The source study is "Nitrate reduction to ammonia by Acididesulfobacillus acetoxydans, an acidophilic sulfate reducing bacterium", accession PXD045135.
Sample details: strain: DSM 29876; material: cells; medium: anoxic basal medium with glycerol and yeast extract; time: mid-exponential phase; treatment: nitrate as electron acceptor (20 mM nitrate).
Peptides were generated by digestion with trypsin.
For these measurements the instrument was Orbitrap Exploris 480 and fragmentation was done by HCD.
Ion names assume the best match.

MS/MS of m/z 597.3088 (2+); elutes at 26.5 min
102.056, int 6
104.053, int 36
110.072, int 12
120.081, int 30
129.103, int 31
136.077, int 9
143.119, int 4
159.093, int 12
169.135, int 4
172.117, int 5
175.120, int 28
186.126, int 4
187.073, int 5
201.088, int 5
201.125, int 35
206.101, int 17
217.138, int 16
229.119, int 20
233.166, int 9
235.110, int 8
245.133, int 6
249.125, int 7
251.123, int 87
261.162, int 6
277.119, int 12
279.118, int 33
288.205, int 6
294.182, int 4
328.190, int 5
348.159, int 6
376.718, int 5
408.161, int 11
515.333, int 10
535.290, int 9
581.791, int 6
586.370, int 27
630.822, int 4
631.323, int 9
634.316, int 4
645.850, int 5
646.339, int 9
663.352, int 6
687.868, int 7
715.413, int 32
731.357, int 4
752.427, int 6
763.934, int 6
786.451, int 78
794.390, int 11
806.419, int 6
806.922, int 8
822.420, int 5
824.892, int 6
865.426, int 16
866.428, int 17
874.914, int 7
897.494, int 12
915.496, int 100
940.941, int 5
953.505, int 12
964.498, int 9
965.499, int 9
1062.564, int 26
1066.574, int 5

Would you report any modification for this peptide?
No modifications to list.

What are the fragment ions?
175.12	y1
288.21	y2
515.33	y4
586.37	y5
715.41	y6
786.45	y7
915.50	y8
1062.56	y9
279.12	b2
408.16	b3
251.12	a2
201.09	internal-EA
249.13	internal-FE-CO
277.12	internal-FE
348.16	internal-FEA
102.06	immonium E
104.05	immonium M
120.08	immonium F

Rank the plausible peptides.
MFEAEANLIR (prob. 0.99)
Probable second peptide in the scan: DIVAMQGPFSK, charge 2, m/z 596.81; its peaks: b2 229.12, b3 328.19, y5 535.29, y6 663.35, y7 794.39, y8 865.43, y9 964.50